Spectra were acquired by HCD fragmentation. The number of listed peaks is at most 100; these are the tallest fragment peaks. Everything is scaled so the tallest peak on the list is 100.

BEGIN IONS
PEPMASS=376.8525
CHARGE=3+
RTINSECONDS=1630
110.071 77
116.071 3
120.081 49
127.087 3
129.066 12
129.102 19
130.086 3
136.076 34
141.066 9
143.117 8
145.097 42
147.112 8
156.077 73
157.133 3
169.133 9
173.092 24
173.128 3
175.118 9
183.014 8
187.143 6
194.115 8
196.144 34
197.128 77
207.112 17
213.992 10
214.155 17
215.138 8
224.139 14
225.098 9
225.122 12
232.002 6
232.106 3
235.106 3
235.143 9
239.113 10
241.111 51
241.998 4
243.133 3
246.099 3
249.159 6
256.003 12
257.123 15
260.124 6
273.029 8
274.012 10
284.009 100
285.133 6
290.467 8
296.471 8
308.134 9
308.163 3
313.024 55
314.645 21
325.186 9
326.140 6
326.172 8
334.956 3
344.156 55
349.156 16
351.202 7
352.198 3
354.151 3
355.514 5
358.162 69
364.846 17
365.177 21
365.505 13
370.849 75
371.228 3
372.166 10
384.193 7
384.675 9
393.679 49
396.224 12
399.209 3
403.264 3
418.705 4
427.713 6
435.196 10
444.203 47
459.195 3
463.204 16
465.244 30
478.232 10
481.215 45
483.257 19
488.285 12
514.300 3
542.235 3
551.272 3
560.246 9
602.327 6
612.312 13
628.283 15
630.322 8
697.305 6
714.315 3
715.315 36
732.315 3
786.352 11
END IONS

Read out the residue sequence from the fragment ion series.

Precursor m/z = 376.8525, charge = 3+, neutral mass = 1127.536 Da.

Starting from water plus a proton (19.018), the y series reads from the C-terminus:
y1 156.077: +137.059 = H
y2 257.123: +101.046 = T
y3 344.156: +87.033 = S
y4 481.215: +137.059 = H
y5 628.283: +147.068 = F
y6 715.315: +87.032 = S
y7 786.352: +71.037 = A
Last y ion to MH+: 342.19 = possibly R + W (order not shown)

These singly charged ions give only part of the sequence: {342.19}ASFHSTH.

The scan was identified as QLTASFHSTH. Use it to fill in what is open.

QLT accounts for the 342.19 gap (calc. 342.190).
Whole peptide: calculated 1127.536 Da, measured 1127.536.

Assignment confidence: confident, 99%
Fragment ions: 110.071 imm H | 120.081 imm F | 129.066 y2++ | 145.097 internal-TA-CO | 156.077 y1 | 173.092 internal-TA | 187.143 internal-LT-CO | 197.128 internal-LT-H2O | 207.112 internal-SF-CO | 214.155 a2 | 215.138 internal-LT | 224.139 b2-H2O | 225.098 internal-HS | 225.122 b2-NH3 | 232.106 y4-H2O++ | 235.106 internal-SF | 239.113 y2-H2O | 241.111 y4++ | 257.123 y2 | 260.124 internal-TAS | 285.133 internal-FH | 296.471 y8+++ | 314.645 y5++ | 325.186 b3-H2O | 326.172 b3-NH3 | 344.156 y3 | 349.156 y6-H2O++ | 358.162 y6++ | 370.849 precursor-H2O+++ | 372.166 internal-SFH | 384.193 b7-H2O++ | 384.675 y7-H2O++ | 393.679 y7++ | 396.224 b4-H2O | 427.713 b8-H2O++ | 435.196 y8-H2O++ | 444.203 y8++ | 459.195 internal-SFHS | 463.204 y4-H2O | 478.232 b9-H2O++ | 481.215 y4 | 483.257 b5-H2O | 628.283 y5 | 630.322 b6-H2O | 697.305 y6-H2O | 715.315 y6 | 786.352 y7